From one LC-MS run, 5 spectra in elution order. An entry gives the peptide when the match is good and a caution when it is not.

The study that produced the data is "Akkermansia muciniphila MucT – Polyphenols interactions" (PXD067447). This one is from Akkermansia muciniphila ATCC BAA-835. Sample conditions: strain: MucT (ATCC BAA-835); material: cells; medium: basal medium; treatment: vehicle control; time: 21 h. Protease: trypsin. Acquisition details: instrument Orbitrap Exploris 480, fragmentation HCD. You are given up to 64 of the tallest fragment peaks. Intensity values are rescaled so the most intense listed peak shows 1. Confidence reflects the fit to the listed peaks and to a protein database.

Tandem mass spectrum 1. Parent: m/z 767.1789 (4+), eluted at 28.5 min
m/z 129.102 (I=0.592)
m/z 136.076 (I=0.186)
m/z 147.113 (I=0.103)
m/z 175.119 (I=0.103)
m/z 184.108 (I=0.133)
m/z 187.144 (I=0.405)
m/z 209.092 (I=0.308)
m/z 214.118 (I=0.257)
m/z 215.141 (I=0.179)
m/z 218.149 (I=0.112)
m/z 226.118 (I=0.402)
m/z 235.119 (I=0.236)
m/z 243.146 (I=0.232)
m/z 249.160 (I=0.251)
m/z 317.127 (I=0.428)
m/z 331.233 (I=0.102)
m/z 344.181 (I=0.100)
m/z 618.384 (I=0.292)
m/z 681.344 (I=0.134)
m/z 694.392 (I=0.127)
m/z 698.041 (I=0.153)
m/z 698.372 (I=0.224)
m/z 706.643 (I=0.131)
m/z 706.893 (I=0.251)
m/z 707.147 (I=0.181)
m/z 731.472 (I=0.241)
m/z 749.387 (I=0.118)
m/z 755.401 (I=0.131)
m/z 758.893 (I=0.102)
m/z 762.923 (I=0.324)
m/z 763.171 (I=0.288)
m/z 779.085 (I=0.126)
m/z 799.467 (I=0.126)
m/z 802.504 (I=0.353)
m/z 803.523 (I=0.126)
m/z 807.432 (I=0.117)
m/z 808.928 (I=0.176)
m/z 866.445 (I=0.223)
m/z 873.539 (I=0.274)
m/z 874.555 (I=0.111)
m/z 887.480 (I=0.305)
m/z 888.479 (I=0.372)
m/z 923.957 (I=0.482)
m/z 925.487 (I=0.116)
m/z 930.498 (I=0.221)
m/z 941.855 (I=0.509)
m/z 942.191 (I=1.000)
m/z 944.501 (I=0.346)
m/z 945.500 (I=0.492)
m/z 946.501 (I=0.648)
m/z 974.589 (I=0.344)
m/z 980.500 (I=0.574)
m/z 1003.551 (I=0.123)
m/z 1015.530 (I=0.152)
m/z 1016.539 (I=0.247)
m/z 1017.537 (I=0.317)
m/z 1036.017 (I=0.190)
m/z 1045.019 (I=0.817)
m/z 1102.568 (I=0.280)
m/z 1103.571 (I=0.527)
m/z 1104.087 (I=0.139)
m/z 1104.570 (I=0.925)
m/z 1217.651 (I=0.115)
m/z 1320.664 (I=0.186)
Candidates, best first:
1. NKPHVNVGTIGHVDHGKTSLTAAITSVLAK [90%]
Formula: C134H225N41O41
Bond coverage: 12 of 29
Peak assignments: 147.113 -> y1, 218.149 -> y2, 331.233 -> y3, 618.384 -> y6, 731.472 -> y7, 802.504 -> y8, 873.539 -> y9, 974.589 -> y10, 799.467 -> y16^2, 1003.551 -> y20^2, 941.855 -> y28^3, 706.643 -> y28^4, 243.146 -> b2, 946.501 -> b18^2, 698.041 -> b20^3, 755.401 -> b22^3, 779.085 -> b23^3, 129.102 -> y1-H2O, 226.118 -> b2-NH3, 762.923 -> p-NH3^4, 698.372 -> b20^3 M+1, 706.893 -> y28^4 M+1, 707.147 -> y28^4 M+2, 763.171 -> p-NH3^4 M+1, 942.191 -> y28^3 M+1
Likely co-fragmented peptide: VNCISAGPMQTLAAR [z=2] - 175.119 -> y1, 214.118 -> b2, 317.127 -> b3, 887.480 -> y8, 944.501 -> y9, 1015.530 -> y10, 1102.568 -> y11

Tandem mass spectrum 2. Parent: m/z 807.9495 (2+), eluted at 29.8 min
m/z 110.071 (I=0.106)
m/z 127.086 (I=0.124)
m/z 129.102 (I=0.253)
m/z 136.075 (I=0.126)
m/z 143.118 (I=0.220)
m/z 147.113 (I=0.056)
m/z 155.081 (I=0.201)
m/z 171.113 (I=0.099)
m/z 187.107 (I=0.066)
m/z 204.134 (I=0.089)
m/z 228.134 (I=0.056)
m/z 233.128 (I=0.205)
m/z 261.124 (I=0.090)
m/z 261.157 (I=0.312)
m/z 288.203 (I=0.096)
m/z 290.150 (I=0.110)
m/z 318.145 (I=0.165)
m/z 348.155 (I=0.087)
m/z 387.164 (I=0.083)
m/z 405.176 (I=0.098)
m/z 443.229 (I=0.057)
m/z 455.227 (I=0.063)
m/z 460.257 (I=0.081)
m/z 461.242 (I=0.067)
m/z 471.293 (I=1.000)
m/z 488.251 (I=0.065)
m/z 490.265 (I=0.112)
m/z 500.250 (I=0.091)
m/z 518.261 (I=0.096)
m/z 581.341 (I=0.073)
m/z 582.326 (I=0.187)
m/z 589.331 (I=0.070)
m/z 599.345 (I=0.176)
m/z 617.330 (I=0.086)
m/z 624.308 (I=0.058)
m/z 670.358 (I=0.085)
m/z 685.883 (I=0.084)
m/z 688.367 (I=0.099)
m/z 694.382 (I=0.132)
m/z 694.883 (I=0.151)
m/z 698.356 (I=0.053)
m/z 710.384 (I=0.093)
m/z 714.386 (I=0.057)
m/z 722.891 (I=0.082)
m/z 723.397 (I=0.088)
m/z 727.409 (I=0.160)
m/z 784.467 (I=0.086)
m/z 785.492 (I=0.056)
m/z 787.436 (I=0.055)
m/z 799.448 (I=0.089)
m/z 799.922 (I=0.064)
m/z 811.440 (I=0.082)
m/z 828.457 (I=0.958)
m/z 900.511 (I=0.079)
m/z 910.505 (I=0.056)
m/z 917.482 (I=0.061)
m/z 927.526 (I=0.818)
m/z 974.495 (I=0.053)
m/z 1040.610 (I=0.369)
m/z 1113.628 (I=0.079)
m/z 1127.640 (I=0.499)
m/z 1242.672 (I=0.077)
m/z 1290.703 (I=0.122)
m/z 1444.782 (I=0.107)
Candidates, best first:
1. AVGPYSLVTQQPLGGK [99%]
Formula: C73H119N19O22
Bond coverage: 13 of 15
Peak assignments: 147.113 -> y1, 204.134 -> y2, 261.157 -> y3, 471.293 -> y5, 599.345 -> y6, 727.409 -> y7, 828.457 -> y8, 927.526 -> y9, 1040.610 -> y10, 1127.640 -> y11, 1290.703 -> y12, 694.382 -> y13^2, 1444.782 -> y14, 722.891 -> y14^2, 171.113 -> b2, 228.134 -> b3, 488.251 -> b5, 688.367 -> b7, 787.436 -> b8, 129.102 -> y1-H2O, 187.107 -> y2-NH3, 582.326 -> y6-NH3, 710.384 -> y7-NH3, 910.505 -> y9-NH3, 714.386 -> y14-NH3^2, 670.358 -> b7-H2O, 143.118 -> a2, 460.257 -> a5, 127.086 -> internal GP-CO, 155.081 -> internal GP, 233.128 -> internal PY-CO, 261.124 -> internal PY, 318.145 -> internal GPY, 348.155 -> internal PYS, 405.176 -> internal GPYS, 455.227 -> internal TQQP, 461.242 -> internal PYSL, 136.075 -> immonium Y, 694.883 -> y13^2 M+1, 723.397 -> y14^2 M+1
Likely co-fragmented peptide: MNKENVDGLVIDLR [z=2] - 288.203 -> y2, 785.492 -> y7, 900.511 -> y8, 1113.628 -> y10, 1242.672 -> y11

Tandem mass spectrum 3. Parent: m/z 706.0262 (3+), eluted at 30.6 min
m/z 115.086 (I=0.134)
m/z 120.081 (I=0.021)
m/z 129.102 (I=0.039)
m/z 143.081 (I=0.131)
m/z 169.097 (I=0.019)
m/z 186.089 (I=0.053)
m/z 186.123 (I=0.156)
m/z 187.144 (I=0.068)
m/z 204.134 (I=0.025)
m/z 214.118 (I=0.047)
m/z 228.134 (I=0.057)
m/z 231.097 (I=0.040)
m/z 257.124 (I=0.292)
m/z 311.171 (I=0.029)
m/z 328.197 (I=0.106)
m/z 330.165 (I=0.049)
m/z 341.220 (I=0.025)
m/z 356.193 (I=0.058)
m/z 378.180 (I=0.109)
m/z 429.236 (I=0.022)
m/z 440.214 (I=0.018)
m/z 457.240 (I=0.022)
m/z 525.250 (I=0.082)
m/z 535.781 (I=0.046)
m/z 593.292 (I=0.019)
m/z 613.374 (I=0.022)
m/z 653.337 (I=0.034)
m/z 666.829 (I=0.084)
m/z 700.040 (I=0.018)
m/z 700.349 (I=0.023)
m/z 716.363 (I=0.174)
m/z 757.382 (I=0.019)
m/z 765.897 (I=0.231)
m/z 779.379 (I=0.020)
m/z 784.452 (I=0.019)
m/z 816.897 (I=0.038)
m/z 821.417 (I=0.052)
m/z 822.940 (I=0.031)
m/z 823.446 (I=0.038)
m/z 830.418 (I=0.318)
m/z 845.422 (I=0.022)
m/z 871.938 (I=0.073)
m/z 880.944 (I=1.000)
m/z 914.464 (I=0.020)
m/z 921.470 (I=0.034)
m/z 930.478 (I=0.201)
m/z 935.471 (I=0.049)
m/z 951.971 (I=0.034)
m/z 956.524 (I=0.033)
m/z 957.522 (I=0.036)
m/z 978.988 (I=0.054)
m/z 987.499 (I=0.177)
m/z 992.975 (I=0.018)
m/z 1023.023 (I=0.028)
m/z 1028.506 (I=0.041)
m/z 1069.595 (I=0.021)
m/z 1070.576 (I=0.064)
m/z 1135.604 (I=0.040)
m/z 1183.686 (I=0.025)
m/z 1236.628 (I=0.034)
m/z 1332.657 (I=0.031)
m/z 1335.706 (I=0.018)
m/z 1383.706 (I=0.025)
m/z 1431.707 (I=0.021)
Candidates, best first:
1. AAAAQQQAQLEAM[Oxidation]QGTAKAGR [30%]
2. other [70%]
Peak assignments: 935.471 -> y9, 951.971 -> y18^2, 987.499 -> y19^2, 1023.023 -> y20^2, 143.081 -> b2, 214.118 -> b3, 978.988 -> y19-NH3^2, 115.086 -> a2, 186.123 -> a3, 700.349 -> p-NH3^3

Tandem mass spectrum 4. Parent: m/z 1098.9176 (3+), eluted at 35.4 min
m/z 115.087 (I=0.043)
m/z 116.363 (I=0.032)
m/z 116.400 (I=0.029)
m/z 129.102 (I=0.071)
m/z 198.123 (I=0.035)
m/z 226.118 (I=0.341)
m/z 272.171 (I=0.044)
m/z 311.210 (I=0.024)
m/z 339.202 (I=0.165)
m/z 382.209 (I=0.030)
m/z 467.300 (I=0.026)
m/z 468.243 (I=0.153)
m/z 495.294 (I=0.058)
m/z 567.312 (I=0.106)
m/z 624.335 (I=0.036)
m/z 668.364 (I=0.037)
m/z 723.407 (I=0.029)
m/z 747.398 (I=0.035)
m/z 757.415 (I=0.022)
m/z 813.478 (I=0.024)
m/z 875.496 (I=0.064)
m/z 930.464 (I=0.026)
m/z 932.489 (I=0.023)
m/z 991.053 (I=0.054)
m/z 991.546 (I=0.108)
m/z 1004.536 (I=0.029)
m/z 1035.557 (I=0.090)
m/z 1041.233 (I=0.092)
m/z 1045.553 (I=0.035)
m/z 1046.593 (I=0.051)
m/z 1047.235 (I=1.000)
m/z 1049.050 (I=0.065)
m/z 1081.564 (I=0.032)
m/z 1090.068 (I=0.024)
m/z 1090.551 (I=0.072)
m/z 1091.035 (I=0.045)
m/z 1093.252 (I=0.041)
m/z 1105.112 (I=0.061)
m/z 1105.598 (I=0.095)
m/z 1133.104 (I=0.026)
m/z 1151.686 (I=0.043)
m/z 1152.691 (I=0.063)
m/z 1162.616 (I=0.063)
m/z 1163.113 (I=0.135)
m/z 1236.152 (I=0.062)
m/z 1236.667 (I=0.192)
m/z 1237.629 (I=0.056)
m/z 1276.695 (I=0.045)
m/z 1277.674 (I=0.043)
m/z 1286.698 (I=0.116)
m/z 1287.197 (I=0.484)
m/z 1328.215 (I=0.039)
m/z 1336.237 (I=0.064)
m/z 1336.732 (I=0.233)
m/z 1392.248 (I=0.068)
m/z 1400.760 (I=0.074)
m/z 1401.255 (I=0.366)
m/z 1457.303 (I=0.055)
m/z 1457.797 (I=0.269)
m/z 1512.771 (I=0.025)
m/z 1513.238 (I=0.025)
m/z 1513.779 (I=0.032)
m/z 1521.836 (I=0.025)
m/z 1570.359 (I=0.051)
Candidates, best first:
1. GVPQIEVTFDIDANGILHVSAKDKGTGKEQK [90%]
Formula: C144H236N40O48
Bond coverage: 11 of 30
Peak assignments: 747.398 -> y7, 875.496 -> y8, 1276.695 -> y12, 991.053 -> y19^2, 1105.112 -> y21^2, 1162.616 -> y22^2, 1236.152 -> y23^2, 382.209 -> b4, 495.294 -> b5, 624.335 -> b6, 723.407 -> b7, 1277.674 -> y24-H2O^2, 1512.771 -> y28-NH3^2, 129.102 -> a2, 467.300 -> a5, 1093.252 -> p-NH3^3, 991.546 -> y19^2 M+1, 1163.113 -> y22^2 M+1

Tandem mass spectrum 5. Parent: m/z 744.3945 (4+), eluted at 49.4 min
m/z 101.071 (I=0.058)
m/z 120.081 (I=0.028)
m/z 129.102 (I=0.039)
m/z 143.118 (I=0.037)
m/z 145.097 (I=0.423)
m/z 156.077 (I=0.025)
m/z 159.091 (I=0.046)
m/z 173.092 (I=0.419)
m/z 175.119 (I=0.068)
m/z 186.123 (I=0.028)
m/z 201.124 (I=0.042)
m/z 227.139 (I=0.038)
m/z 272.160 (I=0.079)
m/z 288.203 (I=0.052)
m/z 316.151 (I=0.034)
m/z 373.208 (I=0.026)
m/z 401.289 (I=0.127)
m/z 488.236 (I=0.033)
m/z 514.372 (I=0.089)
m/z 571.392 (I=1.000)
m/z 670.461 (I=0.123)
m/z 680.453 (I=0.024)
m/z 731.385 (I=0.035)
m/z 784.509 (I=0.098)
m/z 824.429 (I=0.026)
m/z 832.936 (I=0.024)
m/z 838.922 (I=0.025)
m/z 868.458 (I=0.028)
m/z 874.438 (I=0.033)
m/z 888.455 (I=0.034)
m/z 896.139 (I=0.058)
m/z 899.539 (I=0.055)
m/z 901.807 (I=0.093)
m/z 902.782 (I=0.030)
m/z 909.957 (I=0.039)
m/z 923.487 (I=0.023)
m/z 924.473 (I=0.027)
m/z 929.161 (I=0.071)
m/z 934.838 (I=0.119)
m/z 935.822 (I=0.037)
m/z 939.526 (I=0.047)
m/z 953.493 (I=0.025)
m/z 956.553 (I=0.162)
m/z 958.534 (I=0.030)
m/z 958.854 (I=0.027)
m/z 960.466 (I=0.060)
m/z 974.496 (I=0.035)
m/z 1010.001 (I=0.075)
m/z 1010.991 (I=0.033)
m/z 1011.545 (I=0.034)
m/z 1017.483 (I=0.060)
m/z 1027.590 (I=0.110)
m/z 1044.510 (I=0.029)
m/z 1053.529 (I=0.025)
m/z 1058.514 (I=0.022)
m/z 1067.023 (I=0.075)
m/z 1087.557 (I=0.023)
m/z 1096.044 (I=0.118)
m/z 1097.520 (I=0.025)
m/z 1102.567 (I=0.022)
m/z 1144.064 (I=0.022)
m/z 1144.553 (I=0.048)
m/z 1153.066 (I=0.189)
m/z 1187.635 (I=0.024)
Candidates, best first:
1. TAVTDIEMFRKLLDEGQAGDNVGLLLR [99%]
Formula: C129H216N36O42S
Bond coverage: 15 of 26
Peak assignments: 175.119 -> y1, 288.203 -> y2, 401.289 -> y3, 514.372 -> y4, 571.392 -> y5, 670.461 -> y6, 784.509 -> y7, 899.539 -> y8, 956.553 -> y9, 1027.590 -> y10, 1187.635 -> y21^2, 901.807 -> y24^3, 934.838 -> y25^3, 173.092 -> b2, 272.160 -> b3, 373.208 -> b4, 488.236 -> b5, 974.496 -> b17^2, 1096.044 -> b20^2, 1153.066 -> b21^2, 939.526 -> y9-NH3, 1144.064 -> b21-H2O^2, 1144.553 -> b21-NH3^2, 145.097 -> a2, 201.124 -> internal VT, 316.151 -> internal VTD, 101.071 -> immonium Q, 120.081 -> immonium F